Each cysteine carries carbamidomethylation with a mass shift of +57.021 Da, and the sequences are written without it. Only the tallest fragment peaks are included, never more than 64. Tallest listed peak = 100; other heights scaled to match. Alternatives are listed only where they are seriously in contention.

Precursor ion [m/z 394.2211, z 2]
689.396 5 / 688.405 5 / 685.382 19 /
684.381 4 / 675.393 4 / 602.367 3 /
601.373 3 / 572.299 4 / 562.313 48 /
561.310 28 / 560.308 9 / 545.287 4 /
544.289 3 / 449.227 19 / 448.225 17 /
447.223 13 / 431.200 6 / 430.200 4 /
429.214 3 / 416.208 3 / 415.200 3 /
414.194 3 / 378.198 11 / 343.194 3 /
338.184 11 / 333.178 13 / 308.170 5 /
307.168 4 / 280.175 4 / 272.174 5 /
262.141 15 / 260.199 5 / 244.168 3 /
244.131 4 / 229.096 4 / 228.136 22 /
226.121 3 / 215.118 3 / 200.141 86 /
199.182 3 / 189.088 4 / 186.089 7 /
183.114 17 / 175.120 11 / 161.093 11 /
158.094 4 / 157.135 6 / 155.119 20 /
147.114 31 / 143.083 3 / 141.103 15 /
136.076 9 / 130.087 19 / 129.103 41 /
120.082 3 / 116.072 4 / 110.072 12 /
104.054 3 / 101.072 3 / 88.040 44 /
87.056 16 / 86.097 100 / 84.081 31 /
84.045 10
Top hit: NILNADK (prob. 99%)
Monoisotopic mass: 786.4236 Da | Intensity explained: 54% | Backbone bonds with an ion: 5 of 6 | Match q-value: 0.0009 | Measured neutral mass: 786.428 Da | Order not fixed by the main ion series: N1-I2
Marked peaks: 84.08 [immonium K-NH3]; 86.10 [immonium L/I]; 87.06 [a1]; 88.04 [immonium D]; 129.10 [y1-H2O]; 130.09 [y1-NH3]; 147.11 [y1]; 200.14 [a2]; 228.14 [b2]; 244.13 [y2-H2O]; 262.14 [y2]; 333.18 [y3]; 429.21 [y4-H2O]; 430.20 [y4-NH3]; 447.22 [y4]; 560.31 [y5]

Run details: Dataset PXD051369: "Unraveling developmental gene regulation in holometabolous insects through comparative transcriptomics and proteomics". The specimen is from Bombyx mori. Sample details: material: whole animal; time: egg, freshly laid (white); stage: egg. Proteins were digested with trypsin. The mass spectrometer used was Orbitrap Exploris 480, with HCD as the fragmentation method.